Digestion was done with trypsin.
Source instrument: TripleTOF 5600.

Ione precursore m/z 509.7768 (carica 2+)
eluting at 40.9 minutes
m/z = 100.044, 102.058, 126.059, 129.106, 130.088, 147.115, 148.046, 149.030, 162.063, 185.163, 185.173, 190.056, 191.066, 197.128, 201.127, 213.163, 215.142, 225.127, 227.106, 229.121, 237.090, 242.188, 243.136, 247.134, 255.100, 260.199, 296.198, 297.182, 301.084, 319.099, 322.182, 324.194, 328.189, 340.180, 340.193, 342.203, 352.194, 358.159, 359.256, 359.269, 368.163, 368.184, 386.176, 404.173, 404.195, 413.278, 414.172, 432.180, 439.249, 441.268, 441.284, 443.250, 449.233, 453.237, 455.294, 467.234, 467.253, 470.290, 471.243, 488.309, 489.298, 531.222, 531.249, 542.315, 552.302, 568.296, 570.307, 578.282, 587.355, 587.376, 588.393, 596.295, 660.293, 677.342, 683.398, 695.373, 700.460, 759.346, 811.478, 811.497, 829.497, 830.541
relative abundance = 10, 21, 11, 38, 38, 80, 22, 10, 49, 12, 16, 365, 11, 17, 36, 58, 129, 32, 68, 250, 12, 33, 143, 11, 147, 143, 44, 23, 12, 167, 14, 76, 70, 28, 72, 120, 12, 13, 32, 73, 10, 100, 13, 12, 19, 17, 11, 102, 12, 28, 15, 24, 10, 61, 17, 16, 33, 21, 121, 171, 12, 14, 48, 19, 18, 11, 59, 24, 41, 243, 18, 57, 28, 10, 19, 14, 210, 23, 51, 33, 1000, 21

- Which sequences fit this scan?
  (ac)-M(ox)ELVEVLK
Confidence: firm, 99%

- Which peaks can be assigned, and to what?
  130.088 -> y1-NH3, 147.115 -> y1, 190.056 -> b1, 215.142 -> internal-EL-CO, 242.188 -> y2-H2O, 243.136 -> internal-EL, 255.100 -> b2-CH4SO, 260.199 -> y2, 301.084 -> b2-H2O, 319.099 -> b2, 324.194 -> internal-ELV-H2O, 328.189 -> internal-VEV, 342.203 -> internal-ELV, 359.269 -> y3, 368.184 -> b3-CH4SO, 414.172 -> b3-H2O, 432.180 -> b3, 467.253 -> b4-CH4SO, 470.290 -> y4-H2O, 471.243 -> internal-ELVE, 488.309 -> y4, 531.249 -> b4, 587.376 -> y5, 596.295 -> b5-CH4SO, 660.293 -> b5, 700.460 -> y6, 759.346 -> b6, 811.497 -> y7-H2O, 829.497 -> y7

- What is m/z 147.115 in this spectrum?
  m/z 147.115 corresponds to y1, i.e. the last residue (K), charge 1+.

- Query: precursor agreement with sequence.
  The error is -2.5 ppm, given a calculated m/z of 509.7781.

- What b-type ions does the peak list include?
  b1, b2, b3, b4, b5 and b6.